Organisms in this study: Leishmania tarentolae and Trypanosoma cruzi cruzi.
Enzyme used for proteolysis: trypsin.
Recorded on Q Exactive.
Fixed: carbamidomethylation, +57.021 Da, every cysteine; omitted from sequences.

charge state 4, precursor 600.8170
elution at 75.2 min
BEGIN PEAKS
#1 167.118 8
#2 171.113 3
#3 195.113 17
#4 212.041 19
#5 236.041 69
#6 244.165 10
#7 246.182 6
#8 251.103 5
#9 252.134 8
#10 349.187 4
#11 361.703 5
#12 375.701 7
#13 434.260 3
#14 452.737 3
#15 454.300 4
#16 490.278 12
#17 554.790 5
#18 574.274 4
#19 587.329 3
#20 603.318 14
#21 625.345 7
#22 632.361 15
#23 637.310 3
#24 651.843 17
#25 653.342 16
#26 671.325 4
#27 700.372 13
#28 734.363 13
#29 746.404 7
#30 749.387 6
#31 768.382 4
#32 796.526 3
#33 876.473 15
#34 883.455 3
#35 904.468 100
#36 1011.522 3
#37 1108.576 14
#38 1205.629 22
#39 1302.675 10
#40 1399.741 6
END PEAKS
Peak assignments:
246.182 y2
434.260 y4
632.361 y6
746.404 y7
883.455 y8
1011.522 y10
1108.576 y11
554.790 y11²⁺
1205.629 y12
603.318 y12²⁺
1302.675 y13
651.843 y13²⁺
1399.741 y14
700.372 y14²⁺
171.113 b2
490.278 b4
653.342 b5
375.701 b6²⁺
904.468 b8
452.737 b8²⁺
625.345 a5
876.473 a8
167.118 internal PP-CO
195.113 internal PP
252.134 internal PPG
349.187 internal PPGP
574.274 internal PPGAHN
First choice: GIYRYPPGPPPPPGAHNPTSTVK (99%)
Formula: C111H166N30O30 | Explained intensity: 70% | Bonds covered: 15 of 22 | Protein match: Large ribosomal subunit protein uL29m (LtaPh_0402500, A0A640K7U3) | Precursor neutral mass: 2399.239 Da | Residues the ladder does not order: G1-I2, Y3-R4, P7-G8, G14-A15, P18-T19, S20-T21, V22-K23